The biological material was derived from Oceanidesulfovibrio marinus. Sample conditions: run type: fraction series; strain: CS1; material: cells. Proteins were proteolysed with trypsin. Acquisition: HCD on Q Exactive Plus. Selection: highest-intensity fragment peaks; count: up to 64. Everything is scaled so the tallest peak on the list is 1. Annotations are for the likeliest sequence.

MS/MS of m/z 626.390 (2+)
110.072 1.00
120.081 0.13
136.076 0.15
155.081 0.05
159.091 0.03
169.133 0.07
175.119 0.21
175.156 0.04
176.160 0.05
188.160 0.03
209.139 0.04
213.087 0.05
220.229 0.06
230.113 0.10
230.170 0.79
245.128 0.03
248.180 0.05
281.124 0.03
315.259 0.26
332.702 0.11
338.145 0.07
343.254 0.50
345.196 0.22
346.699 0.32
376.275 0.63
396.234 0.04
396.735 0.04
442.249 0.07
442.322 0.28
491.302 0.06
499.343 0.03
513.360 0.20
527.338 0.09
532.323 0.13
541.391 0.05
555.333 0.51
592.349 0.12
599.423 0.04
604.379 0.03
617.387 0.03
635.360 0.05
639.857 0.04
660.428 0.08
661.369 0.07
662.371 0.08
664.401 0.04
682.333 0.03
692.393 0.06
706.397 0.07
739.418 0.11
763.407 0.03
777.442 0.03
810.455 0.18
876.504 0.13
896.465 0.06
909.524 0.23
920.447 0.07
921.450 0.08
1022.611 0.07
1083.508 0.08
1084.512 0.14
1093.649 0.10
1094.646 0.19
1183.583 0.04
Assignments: 120.081 (imm(F)), 230.170 (tag ion), 315.259 (a1), 343.254 (b1), 376.275 (y1), 442.322 (b2), 491.302 (y2), 513.360 (b3), 592.349 (y3), 617.387 (parent-H2O++), 660.428 (b4), 739.418 (y4), 810.455 (y5), 876.504 (b6), 909.524 (y6)
Best hit: [+229.1629]-IVAFTDK[+229.1629]
Match probability: 0.99
Monoisotopic mass: 1250.7640 Da; Intensity explained: 43%; Cleavages seen: 6 of 6; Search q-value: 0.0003; Neutral mass: 1250.765 Da; Peptide ends: one end was not made by the enzyme; Order not shown by the fragments: none